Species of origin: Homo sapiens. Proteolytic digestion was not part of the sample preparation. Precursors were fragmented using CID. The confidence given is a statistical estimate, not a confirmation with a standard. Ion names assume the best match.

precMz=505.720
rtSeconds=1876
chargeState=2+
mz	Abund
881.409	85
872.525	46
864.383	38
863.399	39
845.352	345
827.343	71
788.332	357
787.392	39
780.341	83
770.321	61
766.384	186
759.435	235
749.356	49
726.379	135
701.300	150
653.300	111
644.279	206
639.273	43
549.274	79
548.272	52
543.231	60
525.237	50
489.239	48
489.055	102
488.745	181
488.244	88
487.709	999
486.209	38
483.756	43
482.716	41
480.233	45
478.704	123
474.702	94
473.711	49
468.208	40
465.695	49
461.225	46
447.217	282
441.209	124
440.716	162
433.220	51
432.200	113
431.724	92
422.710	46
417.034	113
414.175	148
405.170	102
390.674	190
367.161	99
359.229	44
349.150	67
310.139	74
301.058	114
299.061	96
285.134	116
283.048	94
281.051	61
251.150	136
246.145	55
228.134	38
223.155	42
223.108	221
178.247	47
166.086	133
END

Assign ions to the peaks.
| m/z | ion |
|---|---|
| 166.086 | y1 |
| 223.108 | y2 |
| 310.139 | y3 |
| 367.161 | y4 |
| 468.208 | y5 |
| 639.273 | y8 |
| 486.209 | b5 |
| 543.231 | b6 |
| 644.279 | b7 |
| 701.300 | b8 |
| 788.332 | b9 |
| 845.352 | b10 |
| 349.150 | y4-18 |
| 770.321 | b9-18 |
| 827.343 | b10-18 |
| 414.175 | b10-18^2 |

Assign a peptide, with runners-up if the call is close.
HSFGGGTGSGF
Conf.: secure

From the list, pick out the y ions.
y1, y2, y3, y4, y5 and y8.